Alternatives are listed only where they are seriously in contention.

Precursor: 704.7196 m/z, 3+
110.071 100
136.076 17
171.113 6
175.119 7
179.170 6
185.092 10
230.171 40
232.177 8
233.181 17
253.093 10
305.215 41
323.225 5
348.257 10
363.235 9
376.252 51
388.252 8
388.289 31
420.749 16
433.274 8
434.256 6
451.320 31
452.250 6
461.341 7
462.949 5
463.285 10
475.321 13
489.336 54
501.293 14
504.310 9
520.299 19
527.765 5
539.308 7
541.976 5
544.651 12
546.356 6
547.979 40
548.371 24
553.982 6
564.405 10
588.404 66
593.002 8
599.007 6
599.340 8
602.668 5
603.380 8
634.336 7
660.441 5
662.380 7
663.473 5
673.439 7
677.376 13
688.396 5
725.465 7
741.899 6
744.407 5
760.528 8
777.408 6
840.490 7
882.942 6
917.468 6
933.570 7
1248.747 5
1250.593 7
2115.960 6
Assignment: [+304.2071]-AIVHDNK[+304.2071]DGTYAVT, 0.50
Identified fragments: 110.071 [H immonium] | 136.076 [Y immonium] | 305.215 [cleaved tag] | 348.257 [a1] | 363.235 [b4++] | 376.252 [b1] | 420.749 [b5++] | 461.341 [a2] | 489.336 [b2] | 588.404 [b3] | 662.380 [int. DNK[+304.2071]] | 725.465 [b4] | 777.408 [int. DNK[+304.2071]D] | 840.490 [b5]

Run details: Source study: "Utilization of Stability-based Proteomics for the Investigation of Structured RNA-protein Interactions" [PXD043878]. The material is from Homo sapiens. Protease: trypsin. Instrument: Orbitrap Exploris 480, HCD.